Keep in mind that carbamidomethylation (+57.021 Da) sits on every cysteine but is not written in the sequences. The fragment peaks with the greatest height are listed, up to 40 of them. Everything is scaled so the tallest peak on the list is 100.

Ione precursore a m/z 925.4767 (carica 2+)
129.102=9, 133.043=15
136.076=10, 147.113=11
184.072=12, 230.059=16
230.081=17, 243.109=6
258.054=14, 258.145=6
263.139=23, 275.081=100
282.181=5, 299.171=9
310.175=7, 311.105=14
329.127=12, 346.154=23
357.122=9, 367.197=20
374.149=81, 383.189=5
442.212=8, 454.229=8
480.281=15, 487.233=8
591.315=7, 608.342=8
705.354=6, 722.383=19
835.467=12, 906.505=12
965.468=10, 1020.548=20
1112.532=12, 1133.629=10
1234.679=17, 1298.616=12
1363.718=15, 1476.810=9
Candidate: CNVLETLNALNQLGYK [99%]
PTMs: only the fixed ones
Formula: C80H132N22O26S
Monoisotopic mass: 1848.9404 Da
Intensity explained: 75%
Cleavages seen: 14 of 15
Taxon: Spodoptera frugiperda
Neutral mass: 1848.939 Da
Stretches of unproven order: C1-N2
Peak annotations: 129.102 is y(1)-H2O | 133.043 is a(1) | 136.076 is immonium Y | 147.113 is y(1) | 243.109 is internal-NQ | 258.054 is b(2)-NH3 | 275.081 is b(2) | 299.171 is internal-LNA | 310.175 is y(2) | 346.154 is a(3) | 357.122 is b(3)-NH3 | 367.197 is y(3) | 374.149 is b(3) | 480.281 is y(4) | 487.233 is b(4) | 591.315 is y(5)-NH3 | 608.342 is y(5) | 705.354 is y(6)-NH3 | 722.383 is y(6) | 835.467 is y(7) | 906.505 is y(8) | 1020.548 is y(9) | 1133.629 is y(10) | 1234.679 is y(11) | 1363.718 is y(12) | 1476.810 is y(13)

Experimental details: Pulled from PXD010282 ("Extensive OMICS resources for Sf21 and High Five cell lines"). Species in the dataset: Spodoptera frugiperda and Trichoplusia ni. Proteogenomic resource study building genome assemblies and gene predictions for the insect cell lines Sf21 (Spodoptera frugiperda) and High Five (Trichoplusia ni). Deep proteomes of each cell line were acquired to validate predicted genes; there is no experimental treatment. Recorded for this sample: strain: Sf21; material: cells; extract: tryptic peptides, high pH reversed-phase prefractionated; method: MaxQuant Andromeda peak list, HCD FTMS. Digestion protease: trypsin. Note that fragments of known charge are reported as if singly charged.